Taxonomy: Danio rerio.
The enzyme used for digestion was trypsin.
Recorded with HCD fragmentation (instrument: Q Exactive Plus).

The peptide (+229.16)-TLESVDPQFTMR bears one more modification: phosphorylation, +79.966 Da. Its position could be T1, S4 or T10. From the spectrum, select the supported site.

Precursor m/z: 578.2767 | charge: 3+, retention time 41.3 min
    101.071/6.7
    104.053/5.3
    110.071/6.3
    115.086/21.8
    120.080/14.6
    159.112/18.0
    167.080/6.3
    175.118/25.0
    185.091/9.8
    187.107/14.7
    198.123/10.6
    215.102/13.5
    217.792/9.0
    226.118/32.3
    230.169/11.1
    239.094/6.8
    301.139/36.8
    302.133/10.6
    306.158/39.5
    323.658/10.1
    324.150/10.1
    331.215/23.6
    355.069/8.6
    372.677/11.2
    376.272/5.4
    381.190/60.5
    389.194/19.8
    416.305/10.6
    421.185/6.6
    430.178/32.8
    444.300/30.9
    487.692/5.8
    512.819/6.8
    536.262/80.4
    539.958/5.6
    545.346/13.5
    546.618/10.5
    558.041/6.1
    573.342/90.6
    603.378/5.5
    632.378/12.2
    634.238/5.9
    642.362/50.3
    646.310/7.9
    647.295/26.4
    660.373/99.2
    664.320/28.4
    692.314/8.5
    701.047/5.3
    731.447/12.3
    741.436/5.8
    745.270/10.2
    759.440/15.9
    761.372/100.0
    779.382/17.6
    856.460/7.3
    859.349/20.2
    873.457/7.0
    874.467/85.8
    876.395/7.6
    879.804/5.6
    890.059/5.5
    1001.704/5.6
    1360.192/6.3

It is T10, and not S4, that fits y6^2 at 430.178, b4 at 660.373 and b6 at 874.467. Looking at b3 at 573.342, b4 at 660.373 and b6 at 874.467, the match is with T10, not with T1. So it is T10: (+229.16)-TLESVDPQFT(+79.97)MR.

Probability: 99%
Marked peaks: y6-H3PO4 761.372; b4 660.373; b3 573.342; b6 874.467; y4-H3PO4 536.262; y6-H3PO4^2 381.190; b4-H2O 642.362; y2 306.158; y6^2 430.178; int PQ 226.118; b2 444.300; y5-H3PO4 664.320; y1 175.118; b1 331.215; y6 859.349; y3-H3PO4 389.194; int SV-CO 159.112; b5 759.440; int SV 187.107; imm(F) 120.080; a3 545.346; int VD 215.102; a5 731.447; a4 632.378; intact tag 230.169; int PQ-CO 198.123; int SVD 302.133; a2 416.305; y5-NH3 745.270; y7-H3PO4 876.395; b6-H2O 856.460; imm(Q) 101.071; y4 634.238; y7^2 487.692; b5-H2O 741.436; imm(M) 104.053